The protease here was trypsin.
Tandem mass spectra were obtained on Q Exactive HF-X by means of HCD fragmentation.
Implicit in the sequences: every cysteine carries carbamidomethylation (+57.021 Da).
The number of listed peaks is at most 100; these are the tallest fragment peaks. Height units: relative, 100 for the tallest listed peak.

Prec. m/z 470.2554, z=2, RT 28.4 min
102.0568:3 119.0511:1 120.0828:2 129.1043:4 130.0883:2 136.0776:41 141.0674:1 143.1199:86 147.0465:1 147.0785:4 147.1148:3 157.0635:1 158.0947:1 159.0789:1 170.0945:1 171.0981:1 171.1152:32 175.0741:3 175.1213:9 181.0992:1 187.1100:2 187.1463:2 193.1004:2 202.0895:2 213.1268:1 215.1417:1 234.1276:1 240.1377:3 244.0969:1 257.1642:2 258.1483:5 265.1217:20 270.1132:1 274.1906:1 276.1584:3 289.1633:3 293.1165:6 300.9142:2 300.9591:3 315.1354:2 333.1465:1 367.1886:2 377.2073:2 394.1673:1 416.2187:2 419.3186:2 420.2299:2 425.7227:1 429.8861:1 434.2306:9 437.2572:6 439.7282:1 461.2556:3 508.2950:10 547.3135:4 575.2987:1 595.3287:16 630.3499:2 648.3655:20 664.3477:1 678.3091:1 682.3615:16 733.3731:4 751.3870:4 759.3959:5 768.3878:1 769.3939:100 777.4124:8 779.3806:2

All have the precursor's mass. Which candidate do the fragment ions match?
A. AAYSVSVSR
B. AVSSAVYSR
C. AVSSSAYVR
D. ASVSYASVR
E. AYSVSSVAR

The answer is C.

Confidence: secure
Annotation: 136.0776 Y immonium | 141.0674 int SA-H2O | 143.1199 a2 | 147.0785 int SS-CO | 157.0635 int SS-H2O | 158.0947 y1-NH3 | 159.0789 int SA | 171.1152 b2 | 175.0741 int SS | 175.1213 y1 | 187.1100 int VS | 240.1377 b3-H2O | 257.1642 y2-NH3 | 258.1483 b3 | 274.1906 y2 | 289.1633 y5-H2O++ | 333.1465 int SSSA | 420.2299 y3-NH3 | 437.2572 y3 | 508.2950 y4 | 595.3287 y5 | 664.3477 y6-H2O | 682.3615 y6 | 751.3870 y7-H2O | 769.3939 y7
Probable second peptide in the scan: YETIGTEK, 2+, precursor 470.74. Ions: 147.1148 y1 | 276.1584 y2 | 293.1165 b2 | 377.2073 y3 | 394.1673 b3 | 434.2306 y4 | 547.3135 y5 | 648.3655 y6 | 777.4124 y7